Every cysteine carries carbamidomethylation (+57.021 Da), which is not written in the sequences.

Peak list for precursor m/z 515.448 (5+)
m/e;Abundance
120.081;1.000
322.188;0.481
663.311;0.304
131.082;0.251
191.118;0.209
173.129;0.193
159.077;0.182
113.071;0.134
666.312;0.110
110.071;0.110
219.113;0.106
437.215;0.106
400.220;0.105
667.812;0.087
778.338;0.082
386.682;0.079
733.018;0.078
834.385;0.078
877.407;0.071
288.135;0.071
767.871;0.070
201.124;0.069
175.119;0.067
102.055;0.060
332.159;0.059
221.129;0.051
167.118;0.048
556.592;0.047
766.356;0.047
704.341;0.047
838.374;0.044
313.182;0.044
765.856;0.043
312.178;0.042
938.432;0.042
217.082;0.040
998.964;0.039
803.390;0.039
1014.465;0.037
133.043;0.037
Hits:
#1 GTFASLSELHCDKLHVDPEN[Deamidated]FR 0.99
Modified residues: deamidation on N20; Residues the ladder does not order: G1-T2, F3-A4, S5-L6, S7-L9, C11-L14, P18-E19
What each peak is:
102.055  imm E
110.071  imm H
120.081  imm F
131.082  a2+
133.043  imm C(cam)
159.077  b2+
173.129  int SL-CO
175.119  y1+
201.124  int SL
217.082  int SE
219.113  y3++
288.135  b3-H2O+
322.188  y2+
332.159  y5++
437.215  y3+
556.592  y13+++
663.311  y5+
666.312  y16+++
733.018  y18+++
765.856  y12++
766.356  y12++ isotope
778.338  y6+
834.385  y13++
877.407  y7+
998.964  y16++
1014.465  y8+

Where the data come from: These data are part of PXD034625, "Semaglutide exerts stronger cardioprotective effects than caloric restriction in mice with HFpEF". The analysed material came from Mus musculus. Recorded for this sample: material: blood plasma. The proteins underwent trypsin digestion. MS/MS fragmentation: HCD.